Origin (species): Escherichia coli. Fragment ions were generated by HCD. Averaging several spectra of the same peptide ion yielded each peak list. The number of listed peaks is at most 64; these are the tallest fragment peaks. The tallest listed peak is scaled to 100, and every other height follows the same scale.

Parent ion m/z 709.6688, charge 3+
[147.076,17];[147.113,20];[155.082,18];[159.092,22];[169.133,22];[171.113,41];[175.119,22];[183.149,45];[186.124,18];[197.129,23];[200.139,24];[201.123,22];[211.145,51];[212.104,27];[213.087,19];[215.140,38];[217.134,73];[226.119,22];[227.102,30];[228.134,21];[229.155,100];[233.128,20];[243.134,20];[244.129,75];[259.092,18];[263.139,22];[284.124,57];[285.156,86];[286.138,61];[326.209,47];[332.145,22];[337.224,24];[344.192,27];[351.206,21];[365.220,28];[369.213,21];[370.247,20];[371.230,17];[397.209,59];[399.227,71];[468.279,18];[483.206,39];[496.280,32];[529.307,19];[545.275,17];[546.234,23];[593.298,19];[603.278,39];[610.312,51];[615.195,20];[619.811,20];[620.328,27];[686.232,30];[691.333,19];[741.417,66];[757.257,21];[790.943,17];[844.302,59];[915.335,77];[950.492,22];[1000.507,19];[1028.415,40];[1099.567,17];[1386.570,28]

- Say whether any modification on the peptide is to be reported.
  Yes - cysteinylation on C17.

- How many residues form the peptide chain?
  Number of residues: 20.

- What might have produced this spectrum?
  VANLPFVGSDVLASAAC(+119.00)MDK
Assignment confidence: 99%

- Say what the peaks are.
  147.113 → y1
171.113 → b2
244.129 → y2-H2O
285.156 → b3
344.192 → int PFV
371.230 → int VLAS
399.227 → int DVLA
603.278 → int PFVGSD
615.195 → y4
686.232 → y5
741.417 → b7
757.257 → y6
844.302 → y7
915.335 → y8
1000.507 → b10
1028.415 → y9
1099.567 → b11
1386.570 → y13

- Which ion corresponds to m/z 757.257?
  The peak at m/z 757.257 is y6: the last 6 residues (AACMDK), charge 1+.

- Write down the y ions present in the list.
  y1, y4, y5, y6, y7, y8, y9 and y13.

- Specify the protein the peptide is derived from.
  D-alanine--D-alanine ligase A (ddlA, P0A6J8), residues 122 to 141.